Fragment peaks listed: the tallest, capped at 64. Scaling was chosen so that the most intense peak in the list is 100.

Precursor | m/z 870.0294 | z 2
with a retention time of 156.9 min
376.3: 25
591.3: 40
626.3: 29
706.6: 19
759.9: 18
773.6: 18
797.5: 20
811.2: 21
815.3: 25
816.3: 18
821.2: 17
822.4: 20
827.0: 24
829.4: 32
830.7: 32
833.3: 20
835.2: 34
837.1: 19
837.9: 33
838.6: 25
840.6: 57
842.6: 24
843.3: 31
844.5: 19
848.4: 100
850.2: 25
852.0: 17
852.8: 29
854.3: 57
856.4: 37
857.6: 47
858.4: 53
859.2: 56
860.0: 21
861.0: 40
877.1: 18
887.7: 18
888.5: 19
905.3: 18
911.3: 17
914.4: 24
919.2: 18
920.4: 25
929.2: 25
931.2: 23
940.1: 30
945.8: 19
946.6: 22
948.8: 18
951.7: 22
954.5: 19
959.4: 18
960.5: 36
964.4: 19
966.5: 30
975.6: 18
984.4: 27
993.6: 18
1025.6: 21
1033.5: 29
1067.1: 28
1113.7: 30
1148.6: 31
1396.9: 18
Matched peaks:
376.3 → y_1 +K[TMT6plex]
591.3 → y_3 +QS
966.5 → y_6 +FID
1396.9 → y_9 +IK[Acetyl]F
626.3 → b_3 +[TMT6plex]-LIK[Acetyl]
920.4 → b_5 +FF
1033.5 → b_6 +I
1148.6 → b_7 +D
861.0 → p-18^2
Rank 1: [TMT6plex]-LIK[Acetyl]FFIDQSK[TMT6plex] - very likely, 90%
Mass error: +0.4 ppm; Backbone bonds with an ion: 7 of 9; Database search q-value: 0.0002; Stretches of unproven order: I2-K3, Q8-S9

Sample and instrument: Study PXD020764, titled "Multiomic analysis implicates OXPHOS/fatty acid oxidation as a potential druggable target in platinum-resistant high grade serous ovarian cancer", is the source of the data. Organism(s): Homo sapiens. Paired high grade serous ovarian cancer cell lines taken from three patients before and after acquiring platinum resistance were treated with carboplatin (8 and 24 hours) or vehicle, in biological triplicate, and profiled by multiomics to find pathways linked to resistance. These runs are the acetylome of the cell lines, multiplexed as six TMT-10plex groups, each with a pooled bridge channel. The sample: material: cells; health: high grade serous ovarian cancer; extract: acetyl-lysine peptide enrichment (acetylome); multiplexed conditions: cell line pairs (platinum-sensitive and resistant), carboplatin 8 h, 24 h or vehicle, plus bridge channel. The enzyme used for digestion was trypsin. Fragmentation was carried out by CID, with Orbitrap Fusion as the instrument. Low-resolution MS/MS; allow 0.5 m/z on fragment masses.